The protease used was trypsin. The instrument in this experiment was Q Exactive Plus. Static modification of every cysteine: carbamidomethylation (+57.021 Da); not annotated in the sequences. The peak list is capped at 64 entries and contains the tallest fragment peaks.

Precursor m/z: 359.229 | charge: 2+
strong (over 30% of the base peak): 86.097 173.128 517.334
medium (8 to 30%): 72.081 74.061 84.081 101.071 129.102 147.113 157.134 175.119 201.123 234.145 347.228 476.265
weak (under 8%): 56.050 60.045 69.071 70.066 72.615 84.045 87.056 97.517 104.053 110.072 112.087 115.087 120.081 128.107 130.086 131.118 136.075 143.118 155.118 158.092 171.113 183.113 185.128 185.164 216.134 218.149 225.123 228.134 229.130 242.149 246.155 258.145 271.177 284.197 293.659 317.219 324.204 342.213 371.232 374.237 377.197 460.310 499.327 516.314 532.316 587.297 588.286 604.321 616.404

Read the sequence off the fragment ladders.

From precursor m/z 359.229 and charge 2+, the neutral mass comes to 716.443 Da.

Starting from water plus a proton (19.018), the y series reads from the C-terminus:
y1 147.113: +128.095 = K
y2 234.145: +87.032 = S
y3 347.228: +113.083 = L/I
y4 460.310: +113.082 = L/I
y5 517.334: +57.024 = G
y6 616.404: +99.070 = V
The whole peptide (MH+) lies 101.05 above the last y ion, matching T

b ladder from the N-terminus, baseline proton = 1.007:
b2 201.123: +200.116 = maybe L/I + S, or T + V; order not shown
b3 258.145: +57.022 = G
b4 371.232: +113.087 = L/I
From the last b ion to the whole peptide (MH+ - H2O): 328.21 = a stretch that the mass alone does not identify

So the match is TVGIISK, and its mass works out to 716.443 Da. Caveat: nothing in these steps tells L from I.

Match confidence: high, 99%
Annotation: 60.045 S immonium, 72.081 V immonium, 74.061 a1, 84.081 K-NH3 immonium, 86.097 L/I immonium, 129.102 y1-H2O, 130.086 y1-NH3, 143.118 int. GI-CO, 147.113 y1, 171.113 int. GI, 173.128 a2, 183.113 b2-H2O, 201.123 b2, 216.134 y2-H2O, 234.145 y2, 258.145 b3, 284.197 int. GII, 347.228 y3, 371.232 b4, 460.310 y4, 499.327 y5-H2O, 517.334 y5, 616.404 y6